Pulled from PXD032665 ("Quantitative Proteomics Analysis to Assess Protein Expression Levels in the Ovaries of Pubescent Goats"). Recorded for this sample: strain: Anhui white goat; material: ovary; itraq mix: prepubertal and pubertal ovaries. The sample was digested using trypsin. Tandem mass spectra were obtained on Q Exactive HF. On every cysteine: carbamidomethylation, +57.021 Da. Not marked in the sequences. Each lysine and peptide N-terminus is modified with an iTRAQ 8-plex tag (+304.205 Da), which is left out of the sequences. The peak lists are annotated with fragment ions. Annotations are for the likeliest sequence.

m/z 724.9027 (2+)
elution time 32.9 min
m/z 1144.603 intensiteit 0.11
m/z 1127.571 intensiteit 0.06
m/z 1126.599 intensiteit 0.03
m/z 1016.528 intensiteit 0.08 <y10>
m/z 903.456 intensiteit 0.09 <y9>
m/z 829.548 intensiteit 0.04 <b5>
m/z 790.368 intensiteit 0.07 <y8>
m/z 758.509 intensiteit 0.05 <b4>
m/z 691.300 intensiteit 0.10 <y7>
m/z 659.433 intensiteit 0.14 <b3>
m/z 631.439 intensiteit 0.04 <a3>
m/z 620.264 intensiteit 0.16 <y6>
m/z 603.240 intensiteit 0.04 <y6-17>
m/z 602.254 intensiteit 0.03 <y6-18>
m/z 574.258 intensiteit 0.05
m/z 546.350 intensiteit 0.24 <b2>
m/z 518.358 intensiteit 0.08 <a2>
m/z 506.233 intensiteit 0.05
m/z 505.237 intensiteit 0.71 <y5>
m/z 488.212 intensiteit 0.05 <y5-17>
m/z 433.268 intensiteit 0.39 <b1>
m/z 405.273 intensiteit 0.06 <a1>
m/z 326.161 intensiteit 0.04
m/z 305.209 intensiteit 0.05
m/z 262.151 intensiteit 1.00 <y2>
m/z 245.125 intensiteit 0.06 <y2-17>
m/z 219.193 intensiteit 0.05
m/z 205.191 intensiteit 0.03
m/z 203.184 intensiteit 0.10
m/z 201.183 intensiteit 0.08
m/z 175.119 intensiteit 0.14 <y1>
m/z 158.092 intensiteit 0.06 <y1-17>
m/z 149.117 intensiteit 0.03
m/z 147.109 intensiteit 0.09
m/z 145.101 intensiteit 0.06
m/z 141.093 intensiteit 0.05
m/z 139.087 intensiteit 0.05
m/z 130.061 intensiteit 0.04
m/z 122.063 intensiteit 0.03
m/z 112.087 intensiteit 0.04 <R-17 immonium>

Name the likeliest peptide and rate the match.
QLIVAN(+0.98)AGDSR, 0.99

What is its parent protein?
Protein phosphatase 1G (PPM1G, A0A452DQH5), residues 338 to 348.

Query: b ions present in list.
b1, b2, b3, b4 and b5.

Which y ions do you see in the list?
y1, y2, y5, y6, y7, y8, y9 and y10.

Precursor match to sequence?
Referenced to the computed m/z of 724.9042, the error is -2.0 ppm.